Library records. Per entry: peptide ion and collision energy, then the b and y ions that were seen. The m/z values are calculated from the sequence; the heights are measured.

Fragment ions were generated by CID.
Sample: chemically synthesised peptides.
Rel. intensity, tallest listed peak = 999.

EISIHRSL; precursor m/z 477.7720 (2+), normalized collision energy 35
219.134 -> 220 y2
243.134 -> 190 b2
256.651 -> 110 y4++
290.658 -> 20 b5++
313.193 -> 120 y5++
330.166 -> 120 b3
356.709 -> 829 y6++
368.709 -> 90 b6++
375.235 -> 420 y3
412.225 -> 999 b7++
413.251 -> 400 y7++
443.250 -> 70 b4
512.294 -> 939 y4
580.309 -> 120 b5
625.378 -> 240 y5
712.410 -> 809 y6
736.410 -> 140 b6
823.442 -> 160 b7
825.494 -> 20 y7

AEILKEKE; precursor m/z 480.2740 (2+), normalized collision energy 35
148.060 -> 90 y1
201.087 -> 569 b2
276.155 -> 100 y2
314.171 -> 340 b3
323.692 -> 20 y5++
380.234 -> 999 y6++
405.198 -> 130 y3
406.747 -> 230 b7++
427.255 -> 130 b4
444.755 -> 200 y7++
533.293 -> 509 y4
555.350 -> 30 b5
646.377 -> 759 y5
684.393 -> 180 b6
759.461 -> 739 y6
812.488 -> 230 b7
888.504 -> 10 y7

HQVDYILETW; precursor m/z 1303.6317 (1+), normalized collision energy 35
480.220 -> 120 b4
548.271 -> 10 y4
643.283 -> 190 b5
756.367 -> 589 b6
824.419 -> 40 y6
869.452 -> 450 b7
998.494 -> 999 b8
1038.514 -> 20 y8
1099.542 -> 939 b9
1166.573 -> 20 y9

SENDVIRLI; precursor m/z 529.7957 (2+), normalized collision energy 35
217.082 -> 210 b2
245.186 -> 190 y2
331.125 -> 40 b3
401.287 -> 739 y3
407.706 -> 160 b7++
421.758 -> 110 y7++
446.152 -> 210 b4
464.248 -> 529 b8++
486.280 -> 20 y8++
514.371 -> 999 y4
545.220 -> 260 b5
613.440 -> 290 y5
658.304 -> 230 b6
728.466 -> 160 y6
814.405 -> 420 b7
842.509 -> 559 y7
927.489 -> 210 b8

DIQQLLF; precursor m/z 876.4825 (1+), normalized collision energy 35
357.177 -> 20 b3
485.235 -> 60 b4
520.313 -> 20 y4
598.320 -> 460 b5
648.372 -> 20 y5
711.404 -> 999 b6

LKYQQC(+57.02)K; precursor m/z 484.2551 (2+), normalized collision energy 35
147.113 -> 10 y1
242.186 -> 150 b2
307.143 -> 30 y2
405.250 -> 60 b3
427.713 -> 310 y6++
435.202 -> 50 y3
533.308 -> 20 b4
563.261 -> 100 y4
661.367 -> 20 b5
726.324 -> 999 y5
821.397 -> 40 b6
854.419 -> 10 y6

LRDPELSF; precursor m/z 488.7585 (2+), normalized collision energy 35
166.086 -> 410 y1
253.118 -> 679 y2
270.192 -> 50 b2
362.703 -> 50 b6++
366.202 -> 90 y3
385.219 -> 50 b3
406.219 -> 709 b7++
592.298 -> 30 y5
611.315 -> 180 b5
707.325 -> 60 y6
724.399 -> 999 b6
811.431 -> 739 b7

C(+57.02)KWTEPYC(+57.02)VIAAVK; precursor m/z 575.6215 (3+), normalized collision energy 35
246.181 -> 30 y2
288.634 -> 20 b4++
289.133 -> 30 b2
300.708 -> 20 y6++
317.218 -> 60 y3
353.155 -> 100 b5++
380.723 -> 170 y7++
388.255 -> 110 y4
401.681 -> 190 b6++
462.255 -> 50 y8++
475.212 -> 40 b3
483.213 -> 330 b7++
501.340 -> 290 y5
510.781 -> 999 y9++
563.228 -> 250 b8++
600.408 -> 400 y6
612.762 -> 170 b9++
625.826 -> 10 y11++
669.305 -> 80 b10++
704.823 -> 50 b11++
705.302 -> 599 b5
718.866 -> 30 y12++
740.342 -> 80 b12++
760.439 -> 559 y7
782.913 -> 10 y13++
789.876 -> 160 b13++
802.355 -> 10 b6
923.502 -> 90 y8
965.419 -> 90 b7
1020.555 -> 120 y9

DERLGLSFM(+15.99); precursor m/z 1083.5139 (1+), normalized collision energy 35
401.178 -> 20 b3
683.343 -> 10 y6
684.367 -> 20 b6
771.400 -> 20 b7
839.444 -> 130 y7
918.468 -> 140 b8
968.487 -> 999 y8

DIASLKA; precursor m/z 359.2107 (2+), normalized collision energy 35
218.150 -> 30 y2
229.118 -> 629 b2
300.155 -> 110 b3
314.687 -> 120 b6++
331.234 -> 90 y3
387.187 -> 30 b4
418.266 -> 160 y4
489.303 -> 999 y5
500.271 -> 60 b5
628.366 -> 70 b6

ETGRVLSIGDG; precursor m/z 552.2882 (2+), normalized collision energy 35
191.066 -> 101 y2
231.098 -> 56 b2
248.088 -> 337 y3
288.119 -> 22 b3
328.690 -> 22 b6++
361.172 -> 326 y4
372.206 -> 45 b7++
408.732 -> 34 y8++
428.748 -> 90 b8++
437.243 -> 22 y9++
444.220 -> 101 b4
448.204 -> 797 y5
457.259 -> 101 b9++
487.767 -> 123 y10++
514.772 -> 640 b10++
543.289 -> 999 b5
561.288 -> 123 y6
656.373 -> 932 b6
660.356 -> 292 y7
743.405 -> 348 b7
816.457 -> 101 y8
856.489 -> 561 b8
873.479 -> 123 y9
913.510 -> 135 b9

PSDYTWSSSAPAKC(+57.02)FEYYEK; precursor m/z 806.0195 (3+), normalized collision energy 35
276.155 -> 20 y2
300.119 -> 140 b3
301.645 -> 20 y4++
366.166 -> 10 y5++
439.219 -> 50 y3
463.182 -> 70 b4
519.716 -> 50 y7++
564.230 -> 60 b5
583.763 -> 60 y8++
602.282 -> 130 y4
619.282 -> 20 y9++
667.808 -> 280 y10++
689.817 -> 10 b13++
703.326 -> 90 y11++
731.325 -> 40 y5
746.842 -> 70 y12++
750.309 -> 60 b6
769.833 -> 30 b14++
790.359 -> 170 y13++
833.875 -> 310 y14++
878.393 -> 60 y6
907.888 -> 30 b16++
926.914 -> 599 y15++
977.438 -> 759 y16++
989.420 -> 20 b17++
1011.405 -> 20 b9
1038.424 -> 120 y7
1058.970 -> 430 y17++
1082.443 -> 50 b10
1116.483 -> 999 y18++
1135.473 -> 30 b19++
1159.999 -> 989 y19++
1166.519 -> 110 y8
1237.556 -> 20 y9
1250.532 -> 10 b12
1334.609 -> 180 y10
1405.646 -> 10 y11

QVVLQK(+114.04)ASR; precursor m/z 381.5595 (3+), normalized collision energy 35
175.119 -> 50 y1
228.134 -> 70 b2
262.151 -> 330 y2
288.167 -> 999 y4++
327.203 -> 30 b3
333.188 -> 699 y3
352.196 -> 370 y5++
405.745 -> 40 b6++
408.738 -> 539 y6++
440.287 -> 70 b4
441.264 -> 60 b7++
458.272 -> 699 y7++
484.780 -> 30 b8++
507.806 -> 20 y8++
568.345 -> 50 b5
575.326 -> 280 y4
703.385 -> 20 y5